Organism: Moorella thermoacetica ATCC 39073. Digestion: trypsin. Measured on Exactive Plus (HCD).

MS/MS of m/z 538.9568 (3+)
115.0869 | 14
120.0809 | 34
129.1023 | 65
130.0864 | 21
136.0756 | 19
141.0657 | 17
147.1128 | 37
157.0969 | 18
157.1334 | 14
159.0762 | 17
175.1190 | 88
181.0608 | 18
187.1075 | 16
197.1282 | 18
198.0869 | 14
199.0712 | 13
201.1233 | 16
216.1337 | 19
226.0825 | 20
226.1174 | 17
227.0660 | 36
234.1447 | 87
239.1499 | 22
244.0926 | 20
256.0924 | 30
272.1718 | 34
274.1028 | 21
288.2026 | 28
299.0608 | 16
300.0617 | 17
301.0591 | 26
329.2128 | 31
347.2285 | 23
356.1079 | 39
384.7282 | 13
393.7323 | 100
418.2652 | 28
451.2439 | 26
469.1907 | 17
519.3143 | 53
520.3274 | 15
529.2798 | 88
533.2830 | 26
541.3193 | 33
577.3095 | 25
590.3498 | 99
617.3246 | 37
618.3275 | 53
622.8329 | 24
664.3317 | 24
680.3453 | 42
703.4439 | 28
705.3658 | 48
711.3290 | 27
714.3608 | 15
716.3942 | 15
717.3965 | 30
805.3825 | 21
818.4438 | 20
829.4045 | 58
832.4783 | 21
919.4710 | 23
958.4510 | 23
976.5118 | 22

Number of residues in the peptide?
13 amino acid residues.

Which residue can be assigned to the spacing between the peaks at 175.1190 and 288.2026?
The two peaks differ by 113.0836; this matches leucine or isoleucine (L/I), residue mass 113.0841.

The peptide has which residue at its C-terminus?
Arginine, symbol R.

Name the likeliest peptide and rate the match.
VRDLTEDEVNRLR
Posterior probability: 99%
Lower-ranked matches: none close

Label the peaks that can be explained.
175.1190 y1 | 288.2026 y2 | 329.2128 y5^2 | 393.7323 y6^2 | 451.2439 y7^2 | 622.8329 y10^2 | 680.3453 y11^2 | 829.4045 b7 | 958.4510 b8 | 664.3317 b11^2 | 541.3193 y4-NH3 | 384.7282 y6-H2O^2 | 239.1499 b2-NH3 | 120.0809 b2-NH3^2 | 533.2830 p-NH3^3
Further peaks fit a co-eluting peptide: QDELATAISK, charge 2, m/z 538.29; its peaks: 147.1128 y1 | 234.1447 y2 | 244.0926 b2 | 347.2285 y3 | 418.2652 y4 | 519.3143 y5 | 590.3498 y6 | 832.4783 y8